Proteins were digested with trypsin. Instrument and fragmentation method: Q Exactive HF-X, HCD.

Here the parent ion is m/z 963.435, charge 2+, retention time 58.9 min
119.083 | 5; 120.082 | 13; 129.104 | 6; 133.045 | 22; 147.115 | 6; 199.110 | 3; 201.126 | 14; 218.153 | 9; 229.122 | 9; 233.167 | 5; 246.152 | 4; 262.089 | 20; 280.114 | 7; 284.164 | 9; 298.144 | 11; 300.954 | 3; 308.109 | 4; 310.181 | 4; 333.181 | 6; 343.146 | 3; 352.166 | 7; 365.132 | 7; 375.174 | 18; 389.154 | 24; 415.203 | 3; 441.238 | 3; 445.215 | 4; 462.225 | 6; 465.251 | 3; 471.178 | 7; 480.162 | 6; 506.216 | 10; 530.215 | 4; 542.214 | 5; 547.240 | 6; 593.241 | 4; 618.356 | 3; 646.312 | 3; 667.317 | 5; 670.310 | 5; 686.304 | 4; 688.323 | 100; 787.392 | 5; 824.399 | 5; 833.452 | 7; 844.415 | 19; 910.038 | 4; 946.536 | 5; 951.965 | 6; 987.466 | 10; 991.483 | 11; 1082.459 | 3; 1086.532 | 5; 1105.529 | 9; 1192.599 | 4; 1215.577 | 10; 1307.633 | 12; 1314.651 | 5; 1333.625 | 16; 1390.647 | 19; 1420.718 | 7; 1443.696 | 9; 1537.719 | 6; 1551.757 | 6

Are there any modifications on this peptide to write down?
Yes, namely carbamidomethylation on C3.

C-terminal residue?
It is lysine (K).

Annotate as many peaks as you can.
y_1 +K (147.115) | y_2 +A (218.153) | y_3 +D (333.181) | y_4 +E (462.225) | y_6 +PE (688.323) | y_7 +V (787.392) | y_8 +G (844.415) | y_9 +F (991.483) | y_10 +N (1105.529) | y_12 +PM (1333.625) | y_12(2+) (667.317) | y_13 +G (1390.647) | y_14 +F (1537.719) | b_2 +DI (229.122) | b_3 +C[+57.0215] (389.154) | b_5 +FG (593.241) | b_9 (1082.459) | y_1-H2O (129.104) | y_6-H2O (670.310) | a_2 (201.126) | int C[+57.0215]F-CO (280.114) | int C[+57.0215]F (308.109) | int PMN (343.146) | int C[+57.0215]FG (365.132) | int PEED (471.178) | int PEEDA (542.214) | int PMNFG (547.240) | int PMNFGV (646.312) | imm F (120.082) | imm C(cam) (133.045)

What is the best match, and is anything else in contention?
#1 DIC[+57.0215]FGPMNFGVPEEDAK (confident, 99%)
Probable second peptide in the scan: TC[+57.0215]IMIDDMINTGETLAK, charge 2, m/z 963.47; its peaks: b_2 (262.089) | b_3 (375.174) | b_4 (506.216) | y_6 (618.356) | y_9 (946.536) | y_11 (1192.599) | y_12 (1307.633) | y_13 (1420.718) | y_14 (1551.757)